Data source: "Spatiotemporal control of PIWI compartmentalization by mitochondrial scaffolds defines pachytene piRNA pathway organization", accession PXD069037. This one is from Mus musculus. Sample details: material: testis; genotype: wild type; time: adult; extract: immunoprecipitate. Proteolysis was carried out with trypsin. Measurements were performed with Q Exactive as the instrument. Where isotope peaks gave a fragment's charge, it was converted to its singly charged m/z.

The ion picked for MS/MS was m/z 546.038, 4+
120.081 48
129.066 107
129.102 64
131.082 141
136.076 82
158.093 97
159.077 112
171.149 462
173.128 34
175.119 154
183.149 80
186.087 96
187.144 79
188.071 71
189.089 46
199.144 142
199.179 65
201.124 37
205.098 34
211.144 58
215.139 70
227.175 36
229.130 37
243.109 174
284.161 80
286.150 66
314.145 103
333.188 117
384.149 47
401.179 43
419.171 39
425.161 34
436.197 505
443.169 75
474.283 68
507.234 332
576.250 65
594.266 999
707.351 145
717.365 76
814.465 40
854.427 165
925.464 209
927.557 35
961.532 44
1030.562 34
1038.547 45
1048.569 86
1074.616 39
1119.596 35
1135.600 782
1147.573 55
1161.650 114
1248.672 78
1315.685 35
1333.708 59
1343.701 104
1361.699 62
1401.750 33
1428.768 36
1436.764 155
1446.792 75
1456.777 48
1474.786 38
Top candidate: GANASFDKDKLTILISACSAR (confidence 0.99)
Modifications: none
Chemical formula: C93H157N27O31S
Explained intensity: 56%
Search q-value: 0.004
From protein: Ankyrin repeat, SAM and basic leucine zipper domain-containing protein 1 (Asz1, Q8VD46)
Observed mass: 2180.123 Da
Stretches of unproven order: G1-A2, F6-L11, T12-I13, S19-A20
Peak assignments: 594.266 y(6) | 436.197 y(4) | 507.234 y(5) | 243.109 b(3) | 175.119 y(1) | 707.351 y(7) | 131.082 int. AS-CO | 333.188 y(3) | 159.077 int. AS | 129.066 b(2) | 1343.701 b(13)-H2O | 314.145 b(4) | 158.093 y(1)-NH3 | 186.087 int. AN | 187.144 int. LT-CO | 1446.792 a(14) | 215.139 int. LT | 286.150 a(4) | 576.250 y(6)-H2O | 199.179 int. IL-CO | 1361.699 b(13) | 1333.708 a(13) | 1147.573 b(11) | 120.081 imm F | 1456.777 b(14)-H2O | 384.149 b(5)-NH3 | 401.179 b(5) | 419.171 y(4)-NH3 | 1474.786 b(14) | 201.124 int. IS | 229.130 y(2)-NH3 | 227.175 int. IL | 173.128 int. IS-CO